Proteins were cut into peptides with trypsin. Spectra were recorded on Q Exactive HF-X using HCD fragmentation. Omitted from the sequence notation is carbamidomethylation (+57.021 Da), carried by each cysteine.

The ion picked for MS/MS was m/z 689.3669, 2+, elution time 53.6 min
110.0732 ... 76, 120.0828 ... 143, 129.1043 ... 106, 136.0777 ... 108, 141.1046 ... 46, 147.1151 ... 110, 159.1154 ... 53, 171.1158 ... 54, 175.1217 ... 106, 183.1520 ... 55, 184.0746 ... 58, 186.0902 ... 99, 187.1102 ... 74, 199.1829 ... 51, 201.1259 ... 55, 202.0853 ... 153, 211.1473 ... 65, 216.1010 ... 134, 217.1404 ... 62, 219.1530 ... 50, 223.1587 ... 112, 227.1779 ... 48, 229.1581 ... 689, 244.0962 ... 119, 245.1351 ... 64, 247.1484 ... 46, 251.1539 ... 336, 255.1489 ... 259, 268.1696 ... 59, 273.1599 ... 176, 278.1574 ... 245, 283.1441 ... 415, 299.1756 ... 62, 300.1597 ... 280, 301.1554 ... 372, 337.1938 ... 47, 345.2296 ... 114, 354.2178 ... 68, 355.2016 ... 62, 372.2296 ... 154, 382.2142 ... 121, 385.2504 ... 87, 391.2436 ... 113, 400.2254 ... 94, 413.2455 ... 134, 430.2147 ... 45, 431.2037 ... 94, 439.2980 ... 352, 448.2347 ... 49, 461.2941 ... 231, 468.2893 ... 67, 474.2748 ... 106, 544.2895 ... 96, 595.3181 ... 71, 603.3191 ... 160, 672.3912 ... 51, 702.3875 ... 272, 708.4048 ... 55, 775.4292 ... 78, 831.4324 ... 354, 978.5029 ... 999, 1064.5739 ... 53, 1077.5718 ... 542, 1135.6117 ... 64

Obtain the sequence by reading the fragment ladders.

The neutral mass is 1376.719 Da for the 2+ precursor at m/z 689.3669.

Series: y; read from: C-terminus; start: water plus a proton (19.018):
y1 175.1217: +156.1039 = R
y3 345.2296: +170.1079 = a gap consistent with A + V, or G + L/I
y4 474.2748: +129.0452 = E
y5 603.3191: +129.0443 = E
y6 702.3875: +99.0684 = V
y7 831.4324: +129.0449 = E
y8 978.5029: +147.0705 = F
y9 1077.5718: +99.0689 = V
What remains between the final y ion and the whole peptide (MH+)? 300.15 = an unresolved gap

Beginning at a proton (1.007), read the b ions from the N-terminus:
b(n) 202.0853: +201.0780 = a gap consistent with N + S
b(n) 301.1554: +99.0701 = V
b(n) 400.2254: +99.0700 = V

So far the sequence reads [201.0780 Da]VVFEVEE[170.1079 Da]R, with masses in place of the unread parts.

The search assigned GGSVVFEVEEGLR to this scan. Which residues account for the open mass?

- GGS: calculated 201.075, observed 201.0780
- GL: calculated 170.106, observed 170.1079
Peptide mass: 1376.694 Da (calculated).

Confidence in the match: 99%
What each peak is: 978.5029 = y8, 1077.5718 = y9, 283.1441 = b4-H2O, 301.1554 = b4, 831.4324 = y7, 300.1597 = int EGL, 702.3875 = y6, 273.1599 = a4, 603.3191 = y5, 372.2296 = a5, 202.0853 = b3, 120.0828 = immonium F, 382.2142 = b5-H2O, 345.2296 = y3, 175.1217 = y1, 474.2748 = y4, 400.2254 = b5, 187.1102 = int SV, 184.0746 = b3-H2O, 171.1158 = int GL, 159.1154 = int SV-CO, 219.1530 = int VF-CO, 247.1484 = int VF